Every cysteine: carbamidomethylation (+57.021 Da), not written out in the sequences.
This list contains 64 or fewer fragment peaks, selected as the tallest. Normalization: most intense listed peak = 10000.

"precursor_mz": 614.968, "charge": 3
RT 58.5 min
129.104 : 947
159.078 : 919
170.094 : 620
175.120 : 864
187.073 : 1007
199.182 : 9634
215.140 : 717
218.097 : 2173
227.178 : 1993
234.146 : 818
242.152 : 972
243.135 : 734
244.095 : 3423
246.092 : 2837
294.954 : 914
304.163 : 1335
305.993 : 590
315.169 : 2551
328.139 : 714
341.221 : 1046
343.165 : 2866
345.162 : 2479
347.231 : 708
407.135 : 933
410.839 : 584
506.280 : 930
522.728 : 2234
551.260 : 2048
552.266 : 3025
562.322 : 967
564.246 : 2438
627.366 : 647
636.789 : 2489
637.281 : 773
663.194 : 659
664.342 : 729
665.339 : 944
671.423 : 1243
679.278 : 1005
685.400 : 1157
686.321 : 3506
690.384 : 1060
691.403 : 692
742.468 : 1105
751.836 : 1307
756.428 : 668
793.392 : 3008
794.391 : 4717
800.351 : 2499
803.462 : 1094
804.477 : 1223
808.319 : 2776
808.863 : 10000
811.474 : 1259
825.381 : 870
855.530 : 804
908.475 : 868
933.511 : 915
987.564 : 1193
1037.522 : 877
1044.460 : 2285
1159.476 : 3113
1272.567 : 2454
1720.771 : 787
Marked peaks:
175.12	y1
199.18	a2
218.10	int NM-CO
227.18	b2
246.09	int NM
304.16	y2
341.22	b3
345.16	int NMV
522.73	y8^2
564.25	y4
636.79	y10^2
679.28	y5
686.32	y11^2
751.84	y12^2
800.35	y13-NH3^2
808.32	y6
808.86	y13^2
1044.46	y8
1159.48	y9
1272.57	y10
Possible sequences: {"LINMVLDHVEDMEER": "99%"}
Modified residues: none | Molecular formula: C77H127N21O27S2 | Bond coverage: 11 of 14

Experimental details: Sample origin: Homo sapiens. Fragmentation used: HCD.